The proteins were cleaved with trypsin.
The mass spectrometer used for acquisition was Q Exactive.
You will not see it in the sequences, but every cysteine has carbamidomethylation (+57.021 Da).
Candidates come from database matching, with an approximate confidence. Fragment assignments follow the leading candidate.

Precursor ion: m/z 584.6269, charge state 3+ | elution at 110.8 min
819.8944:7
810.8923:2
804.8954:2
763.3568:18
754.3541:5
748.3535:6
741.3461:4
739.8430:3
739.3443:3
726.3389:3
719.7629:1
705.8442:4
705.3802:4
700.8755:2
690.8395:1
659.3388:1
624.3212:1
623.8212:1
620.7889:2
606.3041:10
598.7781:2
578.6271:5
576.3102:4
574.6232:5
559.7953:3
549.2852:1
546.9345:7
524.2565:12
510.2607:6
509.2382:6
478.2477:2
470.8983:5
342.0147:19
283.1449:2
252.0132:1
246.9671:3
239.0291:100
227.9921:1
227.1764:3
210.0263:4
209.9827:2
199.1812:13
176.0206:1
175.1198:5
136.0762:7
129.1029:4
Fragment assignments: 175.1198 is y1, 199.1812 is a2, 227.1764 is b2, 470.8983 is y14^3, 478.2477 is y4, 509.2382 is y15^3, 546.9345 is y16^3, 549.2852 is y5, 578.6271 is p-H2O^3, 606.3041 is y6, 620.7889 is y12^2, 705.3802 is y7, 705.8442 is y14^2, 754.3541 is y15-H2O^2, 763.3568 is y15^2, 810.8923 is y16-H2O^2, 819.8944 is y16^2
Suggested sequence: LLDAVLASPEVGAAMTR, carrying a calcium ion in place of two protons (+37.947 Da) at an undetermined site
ID confidence: fairly high, 90%
Observed mass: 1750.859 Da